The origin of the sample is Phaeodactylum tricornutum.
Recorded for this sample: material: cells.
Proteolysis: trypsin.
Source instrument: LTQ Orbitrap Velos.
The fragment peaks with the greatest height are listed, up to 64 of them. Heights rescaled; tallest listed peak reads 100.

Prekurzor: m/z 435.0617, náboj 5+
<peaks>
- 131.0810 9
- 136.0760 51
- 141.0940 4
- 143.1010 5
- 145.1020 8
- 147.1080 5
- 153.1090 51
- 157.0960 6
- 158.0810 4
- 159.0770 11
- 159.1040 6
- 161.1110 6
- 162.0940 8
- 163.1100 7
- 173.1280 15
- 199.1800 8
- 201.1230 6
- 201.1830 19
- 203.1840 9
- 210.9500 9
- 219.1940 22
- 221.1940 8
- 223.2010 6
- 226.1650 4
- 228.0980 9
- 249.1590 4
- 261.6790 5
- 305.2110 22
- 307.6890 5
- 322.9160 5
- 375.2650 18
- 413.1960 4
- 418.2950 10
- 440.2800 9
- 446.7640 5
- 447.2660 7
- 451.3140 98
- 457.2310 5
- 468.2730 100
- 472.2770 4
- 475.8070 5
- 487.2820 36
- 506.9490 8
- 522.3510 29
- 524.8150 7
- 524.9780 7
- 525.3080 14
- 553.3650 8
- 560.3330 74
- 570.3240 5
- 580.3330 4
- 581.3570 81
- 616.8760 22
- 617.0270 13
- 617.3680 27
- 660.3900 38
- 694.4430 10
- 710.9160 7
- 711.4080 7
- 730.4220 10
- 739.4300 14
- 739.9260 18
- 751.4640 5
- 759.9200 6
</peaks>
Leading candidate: [iTRAQ8plex]-YLLGTSIARPC[Carbamidomethyl]IAK[iTRAQ8plex] (confidence 0.99)
Modified residues: an iTRAQ 8-plex tag on the N-terminus, carbamidomethylation on C11 and an iTRAQ 8-plex tag on K14; Chemical formula: C84[13C]14H167N25[15N]2O25S; Explained intensity: 63%; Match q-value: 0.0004; Protein match: Argininosuccinate synthase (PTTT1_LOCUS7083, A0A8J9SPG7); Species: Phaeodactylum tricornutum; Observed mass: 2170.272 Da
Labelled peaks:
468.2730  b1
451.3140  y1
581.3570  b2
560.3330  y7++
136.0760  imm Y
660.3900  y9++
522.3510  y2
305.2110  intact tag
616.8760  y8++
739.9260  y11++ isotope
173.1280  int. SI-CO
739.4300  y11++
159.0770  int. GT
694.4430  b3
730.4220  y11-H2O++
440.2800  a1
131.0810  int. GT-CO
553.3650  a2
524.8150  y6++
710.9160  y10++
201.1230  int. SI
759.9200  b11-H2O++
446.7640  y5++
261.6790  y2++
751.4640  b4
226.1650  y1++